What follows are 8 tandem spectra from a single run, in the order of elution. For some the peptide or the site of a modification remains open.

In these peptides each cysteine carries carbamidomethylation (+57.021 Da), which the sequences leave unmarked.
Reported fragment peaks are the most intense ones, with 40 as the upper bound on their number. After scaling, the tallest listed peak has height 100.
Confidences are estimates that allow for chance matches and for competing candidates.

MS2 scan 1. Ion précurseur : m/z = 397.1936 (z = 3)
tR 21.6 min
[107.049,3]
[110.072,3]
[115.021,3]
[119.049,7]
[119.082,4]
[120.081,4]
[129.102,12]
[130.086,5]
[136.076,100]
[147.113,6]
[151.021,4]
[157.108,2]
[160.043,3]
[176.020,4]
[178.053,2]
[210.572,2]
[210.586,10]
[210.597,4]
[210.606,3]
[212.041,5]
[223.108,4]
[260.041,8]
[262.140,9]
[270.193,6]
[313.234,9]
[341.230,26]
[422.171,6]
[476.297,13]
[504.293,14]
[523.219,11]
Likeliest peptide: RIAYYTCDK
Probability correct: 99%
Explained peaks:
147.113 y1+
262.140 y2+
422.171 y3+
523.219 y4+
270.193 b2+
341.230 b3+
504.293 b4+
129.102 y1-H2O+
130.086 y1-NH3+
313.234 a3+
476.297 a4+
136.076 immonium Y

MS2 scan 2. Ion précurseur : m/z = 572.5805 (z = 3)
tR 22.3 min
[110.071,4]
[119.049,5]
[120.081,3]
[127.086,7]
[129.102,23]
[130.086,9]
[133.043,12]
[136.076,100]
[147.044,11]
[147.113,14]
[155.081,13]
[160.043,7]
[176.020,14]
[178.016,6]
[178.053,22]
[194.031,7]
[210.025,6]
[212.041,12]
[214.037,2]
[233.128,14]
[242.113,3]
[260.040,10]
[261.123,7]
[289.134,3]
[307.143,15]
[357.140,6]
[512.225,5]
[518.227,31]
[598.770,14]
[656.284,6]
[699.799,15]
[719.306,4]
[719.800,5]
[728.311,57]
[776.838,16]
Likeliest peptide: YPGSDTCLRACQCK
Probability correct: 99%
Explained peaks:
147.113 y1+
307.143 y2+
598.770 y9++
656.284 y10++
699.799 y11++
728.311 y12++
776.838 y13++
518.227 y13+++
261.123 b2+
129.102 y1-H2O+
130.086 y1-NH3+
289.134 y2-H2O+
719.306 y12-H2O++
719.800 y12-NH3++
233.128 a2+
127.086 PG-CO internal
155.081 PG internal
242.113 PGS internal
357.140 PGSD internal
133.043 immonium C(cam)
136.076 immonium Y

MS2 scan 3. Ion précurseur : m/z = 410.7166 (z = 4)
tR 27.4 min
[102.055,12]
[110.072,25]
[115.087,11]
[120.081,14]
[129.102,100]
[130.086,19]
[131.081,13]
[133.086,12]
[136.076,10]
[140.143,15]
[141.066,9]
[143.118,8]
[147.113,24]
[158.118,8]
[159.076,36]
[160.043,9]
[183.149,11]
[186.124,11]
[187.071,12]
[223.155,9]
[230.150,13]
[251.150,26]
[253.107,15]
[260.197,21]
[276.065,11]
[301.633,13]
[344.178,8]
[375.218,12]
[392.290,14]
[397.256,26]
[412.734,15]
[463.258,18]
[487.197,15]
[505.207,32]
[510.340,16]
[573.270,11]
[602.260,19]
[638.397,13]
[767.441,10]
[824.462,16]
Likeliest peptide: TKCDPLTGEQLHLK
Probability correct: 99%
Source protein: Uncharacterized protein (BOX15_Mlig007489g2, A0A267ETH5)
Species: Macrostomum lignano
Explained peaks:
147.113 y1+
260.197 y2+
397.256 y3+
510.340 y4+
638.397 y5+
767.441 y6+
824.462 y7+
412.734 y7++
463.258 y8++
230.150 b2+
505.207 b4+
253.107 b4++
602.260 b5+
301.633 b5++
129.102 y1-H2O+
130.086 y1-NH3+
375.218 y6-H2O++
487.197 b4-H2O+
131.081 TG-CO internal
141.066 TG-H2O internal
159.076 TG internal
187.071 GE internal
223.155 LH-CO internal
251.150 LH internal
276.065 CD internal
102.055 immonium E
110.072 immonium H

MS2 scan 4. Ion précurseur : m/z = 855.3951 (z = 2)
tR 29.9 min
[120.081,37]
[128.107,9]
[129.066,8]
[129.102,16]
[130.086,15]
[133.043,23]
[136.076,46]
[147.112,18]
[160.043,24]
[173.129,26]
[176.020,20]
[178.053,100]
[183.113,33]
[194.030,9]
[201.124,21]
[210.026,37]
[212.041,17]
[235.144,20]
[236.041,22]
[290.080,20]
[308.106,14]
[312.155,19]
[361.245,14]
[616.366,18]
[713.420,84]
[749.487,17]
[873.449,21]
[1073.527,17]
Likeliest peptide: VTECFAECPPGTTLK
Probability correct: 99%
Explained peaks:
147.112 y1+
361.245 y3+
616.366 y6+
713.420 y7+
873.449 y8+
1073.527 y10+
201.124 b2+
129.102 y1-H2O+
130.086 y1-NH3+
183.113 b2-H2O+
312.155 b3-H2O+
173.129 a2+
290.080 EC internal
308.106 CF internal
120.081 immonium F
133.043 immonium C(cam)

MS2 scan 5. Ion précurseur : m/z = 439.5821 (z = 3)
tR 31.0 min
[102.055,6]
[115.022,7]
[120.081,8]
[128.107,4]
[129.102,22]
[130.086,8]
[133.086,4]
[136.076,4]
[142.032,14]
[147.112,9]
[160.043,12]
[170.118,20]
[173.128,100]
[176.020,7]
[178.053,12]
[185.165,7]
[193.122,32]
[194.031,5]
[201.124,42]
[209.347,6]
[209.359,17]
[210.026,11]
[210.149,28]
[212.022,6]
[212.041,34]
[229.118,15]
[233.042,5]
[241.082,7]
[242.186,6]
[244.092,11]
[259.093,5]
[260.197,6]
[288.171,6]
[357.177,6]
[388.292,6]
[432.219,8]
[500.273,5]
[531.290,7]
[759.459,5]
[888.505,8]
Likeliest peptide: SLVEEEELKLK
Probability correct: 95%
Explained peaks:
147.112 y1+
260.197 y2+
388.292 y3+
759.459 y6+
888.505 y7+
201.124 b2+
129.102 y1-H2O+
130.086 y1-NH3+
242.186 y2-H2O+
500.273 y8-H2O++
173.128 a2+
102.055 immonium E

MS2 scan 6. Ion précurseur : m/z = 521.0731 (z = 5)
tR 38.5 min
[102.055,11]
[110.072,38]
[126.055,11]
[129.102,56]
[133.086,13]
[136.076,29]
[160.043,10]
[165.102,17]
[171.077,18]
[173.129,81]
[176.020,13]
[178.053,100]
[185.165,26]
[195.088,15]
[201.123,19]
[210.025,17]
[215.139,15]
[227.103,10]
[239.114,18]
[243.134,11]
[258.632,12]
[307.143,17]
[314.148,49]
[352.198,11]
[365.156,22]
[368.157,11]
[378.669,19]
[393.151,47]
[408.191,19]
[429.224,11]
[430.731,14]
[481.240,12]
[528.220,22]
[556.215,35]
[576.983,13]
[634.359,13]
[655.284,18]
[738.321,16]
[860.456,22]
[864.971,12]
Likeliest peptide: ESGHYVTVIETHIFKPELLTCK
Probability correct: 60%
Explained peaks:
307.143 y2+
408.191 y3+
634.359 y5+
860.456 y7+
430.731 y7++
864.971 y14++
576.983 y14+++
129.102 y1-H2O+
393.151 b4-H2O+
556.215 b5-H2O+
655.284 b6-H2O+
378.669 b7-H2O++
102.055 a1+
352.198 THI internal
368.157 ETH internal
481.240 IETH internal
110.072 immonium H
136.076 immonium Y

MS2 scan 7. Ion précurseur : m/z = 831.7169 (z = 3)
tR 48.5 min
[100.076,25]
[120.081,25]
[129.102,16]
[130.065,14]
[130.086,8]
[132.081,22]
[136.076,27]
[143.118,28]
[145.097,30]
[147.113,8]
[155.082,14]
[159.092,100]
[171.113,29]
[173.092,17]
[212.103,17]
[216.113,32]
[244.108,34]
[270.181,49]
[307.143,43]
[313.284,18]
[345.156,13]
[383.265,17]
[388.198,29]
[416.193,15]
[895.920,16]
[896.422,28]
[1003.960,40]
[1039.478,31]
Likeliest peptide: ATGWATDYISEARVMLNCFCK
Probability correct: 90%
Explained peaks:
147.113 y1+
307.143 y2+
895.920 y14++
1003.960 y16++
1039.478 y17++
173.092 b2+
416.193 b4+
129.102 y1-H2O+
130.086 y1-NH3+
155.082 b2-H2O+
212.103 b3-H2O+
145.097 a2+
388.198 a4+
216.113 GW-CO internal
244.108 GW internal
345.156 TGW internal
120.081 immonium F
136.076 immonium Y
159.092 immonium W
896.422 y14++ iso1

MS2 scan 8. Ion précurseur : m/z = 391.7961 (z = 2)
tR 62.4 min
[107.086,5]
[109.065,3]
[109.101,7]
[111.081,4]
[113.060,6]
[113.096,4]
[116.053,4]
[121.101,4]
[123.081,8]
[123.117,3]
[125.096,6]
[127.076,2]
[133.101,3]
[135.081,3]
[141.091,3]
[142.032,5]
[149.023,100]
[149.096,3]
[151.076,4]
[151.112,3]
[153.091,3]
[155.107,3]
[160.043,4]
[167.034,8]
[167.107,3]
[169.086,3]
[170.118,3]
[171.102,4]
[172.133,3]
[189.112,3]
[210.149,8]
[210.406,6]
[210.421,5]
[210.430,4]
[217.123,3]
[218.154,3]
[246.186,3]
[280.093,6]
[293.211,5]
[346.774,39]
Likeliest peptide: unidentified

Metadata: The sample was obtained from Macrostomum lignano. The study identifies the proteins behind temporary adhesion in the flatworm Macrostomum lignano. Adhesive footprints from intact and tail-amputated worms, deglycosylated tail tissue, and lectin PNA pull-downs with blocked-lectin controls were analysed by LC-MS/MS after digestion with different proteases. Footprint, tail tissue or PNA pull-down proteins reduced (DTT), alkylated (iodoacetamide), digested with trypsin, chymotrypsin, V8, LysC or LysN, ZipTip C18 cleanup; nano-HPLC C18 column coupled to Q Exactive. Sample conditions: strain: DV1; material: adhesive footprints. Protease used: trypsin. Instrument used: Q Exactive. Fragmentation used: HCD.